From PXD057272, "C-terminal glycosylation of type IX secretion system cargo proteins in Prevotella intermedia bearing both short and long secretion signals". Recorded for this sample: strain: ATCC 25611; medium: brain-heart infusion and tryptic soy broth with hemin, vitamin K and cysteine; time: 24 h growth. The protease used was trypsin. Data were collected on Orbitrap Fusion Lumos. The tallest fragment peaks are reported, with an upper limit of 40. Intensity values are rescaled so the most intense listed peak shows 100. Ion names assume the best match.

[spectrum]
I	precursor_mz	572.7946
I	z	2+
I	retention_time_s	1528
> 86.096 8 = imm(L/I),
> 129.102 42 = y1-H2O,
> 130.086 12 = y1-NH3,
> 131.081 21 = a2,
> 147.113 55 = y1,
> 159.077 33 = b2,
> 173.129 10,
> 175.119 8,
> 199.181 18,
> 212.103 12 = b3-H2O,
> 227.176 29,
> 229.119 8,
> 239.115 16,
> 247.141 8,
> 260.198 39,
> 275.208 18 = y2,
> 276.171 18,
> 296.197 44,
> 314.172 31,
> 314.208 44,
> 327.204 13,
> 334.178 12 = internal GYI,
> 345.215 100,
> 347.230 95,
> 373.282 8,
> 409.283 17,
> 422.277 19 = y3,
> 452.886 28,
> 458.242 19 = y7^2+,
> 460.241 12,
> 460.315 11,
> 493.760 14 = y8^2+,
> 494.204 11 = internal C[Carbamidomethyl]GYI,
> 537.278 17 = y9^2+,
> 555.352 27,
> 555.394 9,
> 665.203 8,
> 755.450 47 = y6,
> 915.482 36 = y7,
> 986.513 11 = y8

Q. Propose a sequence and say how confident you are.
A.
- ASAC[Carbamidomethyl]GYIFKK 99%

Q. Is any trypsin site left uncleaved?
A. 1, on the C-terminal side of K9.

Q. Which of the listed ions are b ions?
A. b2.

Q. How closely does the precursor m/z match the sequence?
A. Theory gives m/z 572.7946; the error is then 0.0 ppm.

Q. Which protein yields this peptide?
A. Glycosyl transferase family 2 (PIOMA14_I_0174, A0A0S3UGU3), residues 162 to 171; the same sequence is also encoded elsewhere (other genes: 12).